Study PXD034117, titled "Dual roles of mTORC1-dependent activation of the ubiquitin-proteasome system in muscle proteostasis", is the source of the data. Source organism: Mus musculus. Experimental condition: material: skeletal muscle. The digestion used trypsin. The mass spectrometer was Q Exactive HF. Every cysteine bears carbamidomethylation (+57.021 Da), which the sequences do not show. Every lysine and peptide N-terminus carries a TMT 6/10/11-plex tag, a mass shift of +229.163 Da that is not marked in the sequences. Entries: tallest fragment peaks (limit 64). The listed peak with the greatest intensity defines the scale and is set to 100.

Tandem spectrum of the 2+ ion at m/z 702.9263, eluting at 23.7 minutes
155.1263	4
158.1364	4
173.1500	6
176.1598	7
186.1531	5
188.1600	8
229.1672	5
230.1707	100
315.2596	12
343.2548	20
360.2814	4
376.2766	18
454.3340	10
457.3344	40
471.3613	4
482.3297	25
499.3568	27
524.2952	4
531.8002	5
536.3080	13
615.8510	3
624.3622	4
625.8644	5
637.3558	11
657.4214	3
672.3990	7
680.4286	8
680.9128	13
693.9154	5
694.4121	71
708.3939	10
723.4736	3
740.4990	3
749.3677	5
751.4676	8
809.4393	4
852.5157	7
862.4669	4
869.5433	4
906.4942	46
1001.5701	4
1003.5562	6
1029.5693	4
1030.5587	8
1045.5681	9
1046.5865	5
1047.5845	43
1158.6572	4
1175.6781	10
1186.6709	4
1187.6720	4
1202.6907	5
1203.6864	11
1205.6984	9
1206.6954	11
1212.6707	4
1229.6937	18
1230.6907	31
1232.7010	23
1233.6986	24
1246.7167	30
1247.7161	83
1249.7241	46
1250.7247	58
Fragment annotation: 230.1707 = cleaved tag; 315.2596 = a1+; 343.2548 = b1+; 376.2766 = y1+; 471.3613 = a2+; 482.3297 = b2-NH3+; 499.3568 = b2+; 531.8002 = y7++; 536.3080 = y2+; 637.3558 = y3+; 680.4286 = b4-NH3+; 693.9154 = parent-H2O++; 694.4121 = parent-NH3++; 708.3939 = y4+; 751.4676 = b5-NH3+; 809.4393 = y5+; 852.5157 = b6-NH3+; 869.5433 = b6+; 906.4942 = y6+; 1029.5693 = b7+; 1045.5681 = y7-NH3+
First choice: LRPTATCK
Est. probability: 99%
Next best: none in contention
PTMs: only the fixed ones
Theoretical neutral mass: 1403.8325 Da
Intensity explained: 41%
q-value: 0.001
Protein match: Titin (Ttn, A2ASS6)
Residues: 8889-8896
Stretches of unproven order: none